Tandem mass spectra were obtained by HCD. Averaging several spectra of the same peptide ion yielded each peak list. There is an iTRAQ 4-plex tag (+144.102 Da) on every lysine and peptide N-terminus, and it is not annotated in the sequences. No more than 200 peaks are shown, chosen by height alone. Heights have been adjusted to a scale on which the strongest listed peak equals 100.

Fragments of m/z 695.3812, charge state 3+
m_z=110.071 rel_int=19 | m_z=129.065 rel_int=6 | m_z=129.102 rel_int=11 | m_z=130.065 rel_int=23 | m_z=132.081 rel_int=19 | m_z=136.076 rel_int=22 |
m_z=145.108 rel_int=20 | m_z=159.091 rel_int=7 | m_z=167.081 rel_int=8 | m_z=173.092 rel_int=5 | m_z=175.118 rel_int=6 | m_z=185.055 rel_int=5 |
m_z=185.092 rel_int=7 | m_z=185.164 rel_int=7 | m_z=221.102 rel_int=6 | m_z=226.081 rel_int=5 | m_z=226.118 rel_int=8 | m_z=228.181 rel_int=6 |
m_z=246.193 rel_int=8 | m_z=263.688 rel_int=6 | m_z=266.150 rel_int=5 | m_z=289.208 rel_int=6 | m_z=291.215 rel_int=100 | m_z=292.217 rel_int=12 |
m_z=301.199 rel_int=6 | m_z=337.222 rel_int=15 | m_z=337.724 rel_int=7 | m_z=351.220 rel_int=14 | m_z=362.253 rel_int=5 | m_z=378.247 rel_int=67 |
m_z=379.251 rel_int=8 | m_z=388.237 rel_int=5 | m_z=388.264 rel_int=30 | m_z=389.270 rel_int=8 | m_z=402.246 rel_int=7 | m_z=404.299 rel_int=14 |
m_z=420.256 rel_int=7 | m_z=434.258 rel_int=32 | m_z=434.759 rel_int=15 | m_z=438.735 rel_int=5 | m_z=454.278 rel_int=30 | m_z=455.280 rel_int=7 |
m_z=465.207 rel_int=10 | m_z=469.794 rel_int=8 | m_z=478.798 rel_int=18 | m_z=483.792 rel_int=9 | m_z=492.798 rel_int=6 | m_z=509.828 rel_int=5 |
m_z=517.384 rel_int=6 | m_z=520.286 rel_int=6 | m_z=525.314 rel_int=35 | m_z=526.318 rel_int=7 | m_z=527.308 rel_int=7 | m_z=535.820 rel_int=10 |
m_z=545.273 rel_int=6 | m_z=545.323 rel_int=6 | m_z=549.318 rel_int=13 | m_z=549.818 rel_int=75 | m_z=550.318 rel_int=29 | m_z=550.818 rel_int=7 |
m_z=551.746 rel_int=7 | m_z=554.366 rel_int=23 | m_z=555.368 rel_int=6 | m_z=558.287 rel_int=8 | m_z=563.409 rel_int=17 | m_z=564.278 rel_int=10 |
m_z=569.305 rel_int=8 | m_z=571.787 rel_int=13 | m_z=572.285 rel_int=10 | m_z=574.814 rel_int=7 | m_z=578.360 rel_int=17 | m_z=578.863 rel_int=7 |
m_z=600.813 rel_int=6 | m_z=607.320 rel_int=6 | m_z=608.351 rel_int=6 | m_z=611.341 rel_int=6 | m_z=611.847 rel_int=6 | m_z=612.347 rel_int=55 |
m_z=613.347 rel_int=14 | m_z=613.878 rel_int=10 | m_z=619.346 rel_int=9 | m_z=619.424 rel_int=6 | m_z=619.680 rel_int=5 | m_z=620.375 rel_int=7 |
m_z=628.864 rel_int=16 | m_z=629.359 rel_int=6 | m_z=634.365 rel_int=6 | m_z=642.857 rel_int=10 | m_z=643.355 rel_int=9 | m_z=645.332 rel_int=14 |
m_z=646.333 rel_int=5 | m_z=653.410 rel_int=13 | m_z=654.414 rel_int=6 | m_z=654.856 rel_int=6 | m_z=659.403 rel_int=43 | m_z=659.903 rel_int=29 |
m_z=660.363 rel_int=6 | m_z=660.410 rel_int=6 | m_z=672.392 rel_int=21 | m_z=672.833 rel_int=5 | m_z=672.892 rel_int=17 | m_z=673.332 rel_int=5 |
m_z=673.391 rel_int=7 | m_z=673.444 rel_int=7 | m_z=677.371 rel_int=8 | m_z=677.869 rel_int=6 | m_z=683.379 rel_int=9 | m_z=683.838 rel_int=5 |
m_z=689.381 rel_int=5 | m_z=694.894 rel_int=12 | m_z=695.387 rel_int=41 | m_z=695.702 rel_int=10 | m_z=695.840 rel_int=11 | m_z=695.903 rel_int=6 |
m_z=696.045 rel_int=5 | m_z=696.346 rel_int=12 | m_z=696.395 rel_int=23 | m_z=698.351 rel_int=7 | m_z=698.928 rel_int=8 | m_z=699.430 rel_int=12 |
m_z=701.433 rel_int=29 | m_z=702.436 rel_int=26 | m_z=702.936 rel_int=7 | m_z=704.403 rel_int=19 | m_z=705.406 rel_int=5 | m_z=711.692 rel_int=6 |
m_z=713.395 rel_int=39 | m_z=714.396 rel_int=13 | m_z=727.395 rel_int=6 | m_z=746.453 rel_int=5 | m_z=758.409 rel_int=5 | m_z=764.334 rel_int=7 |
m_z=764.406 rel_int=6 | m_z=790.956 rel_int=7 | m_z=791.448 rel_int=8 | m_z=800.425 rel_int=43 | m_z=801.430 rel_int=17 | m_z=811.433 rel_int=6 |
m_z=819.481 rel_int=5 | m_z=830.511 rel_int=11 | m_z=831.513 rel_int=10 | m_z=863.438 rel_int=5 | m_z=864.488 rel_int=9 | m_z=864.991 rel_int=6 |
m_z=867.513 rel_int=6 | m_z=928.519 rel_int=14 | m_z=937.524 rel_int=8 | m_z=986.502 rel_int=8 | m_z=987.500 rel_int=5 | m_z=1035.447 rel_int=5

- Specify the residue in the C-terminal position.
  Lysine, symbol K.

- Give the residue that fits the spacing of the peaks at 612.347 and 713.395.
  Gap 101.048: threonine (T), residue mass 101.048.

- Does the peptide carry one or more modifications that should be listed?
  No, none to report.

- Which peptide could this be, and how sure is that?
  KHFPSVNWSTSFSK
Probability correct: 99%

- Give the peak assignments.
  110.07  imm(H)
145.11  whole tag
159.09  imm(W)
167.08  int. PS-H2O
185.09  int. PS
291.22  y1
292.22  y1+i
351.22  b3²⁺
378.25  y2
379.25  y2+i
434.26  b5-H2O²⁺
434.76  b5-H2O²⁺+i
483.79  b6-H2O²⁺
492.80  b6²⁺
525.31  y3
526.32  y3+i
549.82  b7²⁺
550.32  b7²⁺+i
550.82  b7²⁺+2i
554.37  b2
555.37  b2+i
612.35  y4
613.35  y4+i
642.86  b8²⁺
643.36  b8²⁺+i
673.44  a3
677.37  b9-H2O²⁺
677.87  b9-H2O²⁺+i
683.84  y11-NH3²⁺
689.38  parent-H2O³⁺
695.39  parent³⁺
701.43  b3
702.44  b3+i
713.40  y5
714.40  y5+i
800.43  y6
801.43  y6+i
867.51  b5-H2O
986.50  y7
987.50  y7+i

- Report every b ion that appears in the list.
  b2, b3, b6, b7 and b8.

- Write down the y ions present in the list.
  y1, y2, y3, y4, y5, y6 and y7.

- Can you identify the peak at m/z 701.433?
  It is b3 at m/z 701.433: the first 3 residues (KHF), charge 1+.